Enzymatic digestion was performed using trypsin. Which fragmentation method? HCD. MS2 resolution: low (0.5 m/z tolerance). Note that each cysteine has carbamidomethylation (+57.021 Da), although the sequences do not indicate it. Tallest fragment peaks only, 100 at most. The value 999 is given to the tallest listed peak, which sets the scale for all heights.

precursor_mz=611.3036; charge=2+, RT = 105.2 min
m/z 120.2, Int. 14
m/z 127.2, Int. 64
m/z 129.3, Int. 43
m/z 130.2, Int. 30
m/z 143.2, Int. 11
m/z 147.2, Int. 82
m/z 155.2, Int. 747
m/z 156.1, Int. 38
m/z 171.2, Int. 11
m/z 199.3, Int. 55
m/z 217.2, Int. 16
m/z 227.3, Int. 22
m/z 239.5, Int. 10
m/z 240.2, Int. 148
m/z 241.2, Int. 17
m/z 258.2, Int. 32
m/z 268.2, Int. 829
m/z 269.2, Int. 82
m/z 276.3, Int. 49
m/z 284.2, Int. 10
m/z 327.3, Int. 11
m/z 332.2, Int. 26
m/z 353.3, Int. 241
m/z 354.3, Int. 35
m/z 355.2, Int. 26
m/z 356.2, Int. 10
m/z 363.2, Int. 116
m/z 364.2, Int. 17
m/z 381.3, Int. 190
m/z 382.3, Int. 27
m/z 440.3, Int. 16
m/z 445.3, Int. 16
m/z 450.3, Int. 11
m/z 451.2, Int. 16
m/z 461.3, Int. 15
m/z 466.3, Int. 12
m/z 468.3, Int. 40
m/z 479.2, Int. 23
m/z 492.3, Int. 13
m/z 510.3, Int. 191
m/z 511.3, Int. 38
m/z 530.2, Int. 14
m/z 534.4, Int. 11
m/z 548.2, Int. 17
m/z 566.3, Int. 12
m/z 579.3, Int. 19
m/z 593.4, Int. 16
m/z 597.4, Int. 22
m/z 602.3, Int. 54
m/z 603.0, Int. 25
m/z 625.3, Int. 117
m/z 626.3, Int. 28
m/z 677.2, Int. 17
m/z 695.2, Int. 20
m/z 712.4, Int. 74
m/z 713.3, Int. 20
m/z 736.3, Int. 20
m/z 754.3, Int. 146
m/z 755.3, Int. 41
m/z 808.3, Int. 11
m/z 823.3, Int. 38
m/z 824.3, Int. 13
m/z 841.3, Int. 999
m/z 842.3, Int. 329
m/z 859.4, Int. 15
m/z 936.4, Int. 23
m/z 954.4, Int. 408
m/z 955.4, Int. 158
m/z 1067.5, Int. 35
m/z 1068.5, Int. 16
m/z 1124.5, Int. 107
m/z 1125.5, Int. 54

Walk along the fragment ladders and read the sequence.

Neutral mass 1220.593 Da (precursor m/z 611.3036, 2+).

y-ion series, C-terminus onward, starting at 19.018 (water plus a proton):
y1 147.2: +128.2 = K/Q
y2 276.3: +129.1 = E
y4 510.3: +234.0 = possibly A + Y, or F + S, or H + P, or M(+15.99) + S
y5 625.3: +115.0 = D
y6 754.3: +129.0 = E
y7 841.3: +87.0 = S
y8 954.4: +113.1 = L/I
y9 1067.5: +113.1 = L/I
y10 1124.5: +57.0 = G
From the end of the y ladder to the whole peptide (MH+): 97.1 = P

Reading the b ions from the N-terminus, with a proton (1.007) as the start:
b2 155.2: +154.2 = possibly G + P
b3 268.2: +113.0 = L/I
b4 381.3: +113.1 = L/I
b5 468.3: +87.0 = S
b6 597.4: +129.1 = E
b7 712.4: +115.0 = D

Partial sequence: PGLLSED<gap 234.0>E(K/Q). I and L are not distinguished.

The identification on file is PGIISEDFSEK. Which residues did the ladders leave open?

FS weighs 234.100, for the gap of 234.0.
Calculated mass 1220.592 Da; observed 1220.593 Da.

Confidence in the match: 0.99
Fragment annotation: 127.2 [a2], 147.2 [y1], 155.2 [b2], 240.2 [a3], 258.2 [y2-18], 268.2 [b3], 276.3 [y2], 353.3 [a4], 363.2 [y3 or b4-18], 381.3 [b4], 382.3 [b4 13C], 468.3 [b5], 510.3 [y4], 511.3 [y4 13C], 597.4 [b6], 602.3 [prec-18(2+)], 625.3 [y5], 626.3 [y5 13C], 712.4 [b7], 713.3 [b7 13C], 736.3 [y6-18], 754.3 [y6], 755.3 [y6 13C], 823.3 [y7-18], 841.3 [y7], 842.3 [y7 13C], 936.4 [y8-18], 954.4 [y8], 955.4 [y8 13C], 1067.5 [y9], 1068.5 [y9 13C], 1124.5 [y10], 1125.5 [y10 13C]